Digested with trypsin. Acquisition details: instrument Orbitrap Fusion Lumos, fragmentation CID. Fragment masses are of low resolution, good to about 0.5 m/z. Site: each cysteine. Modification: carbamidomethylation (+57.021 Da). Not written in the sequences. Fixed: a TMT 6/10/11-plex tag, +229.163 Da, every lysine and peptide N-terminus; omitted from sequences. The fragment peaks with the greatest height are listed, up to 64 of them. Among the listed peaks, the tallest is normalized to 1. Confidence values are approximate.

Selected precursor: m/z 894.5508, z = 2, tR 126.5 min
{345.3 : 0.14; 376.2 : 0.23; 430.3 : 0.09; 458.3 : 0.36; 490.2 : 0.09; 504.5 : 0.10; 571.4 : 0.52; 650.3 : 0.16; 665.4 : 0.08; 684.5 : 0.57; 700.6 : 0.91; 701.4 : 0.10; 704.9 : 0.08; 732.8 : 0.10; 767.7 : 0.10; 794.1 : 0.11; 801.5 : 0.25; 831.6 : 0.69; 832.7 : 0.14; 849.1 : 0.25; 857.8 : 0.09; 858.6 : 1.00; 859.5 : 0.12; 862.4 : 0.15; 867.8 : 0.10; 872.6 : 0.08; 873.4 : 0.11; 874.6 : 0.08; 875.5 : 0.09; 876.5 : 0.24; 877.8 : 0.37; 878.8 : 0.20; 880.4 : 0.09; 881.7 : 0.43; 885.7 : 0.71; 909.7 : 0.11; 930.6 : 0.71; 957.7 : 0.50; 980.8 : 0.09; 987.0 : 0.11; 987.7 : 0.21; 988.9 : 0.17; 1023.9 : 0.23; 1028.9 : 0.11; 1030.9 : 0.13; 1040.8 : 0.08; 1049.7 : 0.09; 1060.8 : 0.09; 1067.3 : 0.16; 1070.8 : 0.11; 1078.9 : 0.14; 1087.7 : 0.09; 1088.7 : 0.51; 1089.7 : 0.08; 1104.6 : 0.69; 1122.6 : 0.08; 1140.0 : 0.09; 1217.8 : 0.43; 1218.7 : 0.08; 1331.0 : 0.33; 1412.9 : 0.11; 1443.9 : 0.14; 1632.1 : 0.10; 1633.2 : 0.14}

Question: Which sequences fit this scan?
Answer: {"DIIIFVGTPVQK": 0.99}

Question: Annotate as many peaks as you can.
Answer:
345.3 b1
376.2 y1
430.3 a2
458.3 b2
504.5 y2
571.4 b3
684.5 b4
700.6 y4
701.4 y4+i
801.5 y5
831.6 b5
832.7 b5+i
858.6 y6
859.5 y6+i
885.7 p-18^2
930.6 b6
957.7 y7
987.7 b7
1060.8 a8
1070.8 b8-18
1087.7 y8-17
1088.7 b8
1089.7 b8+i
1104.6 y8
1217.8 y9
1218.7 y9+i
1331.0 y10
1412.9 b11
1443.9 y11

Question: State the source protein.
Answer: Proliferation marker protein Ki-67 (MKI67, P46013), residues 1308 to 1319.

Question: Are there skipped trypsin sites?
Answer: Count: 0.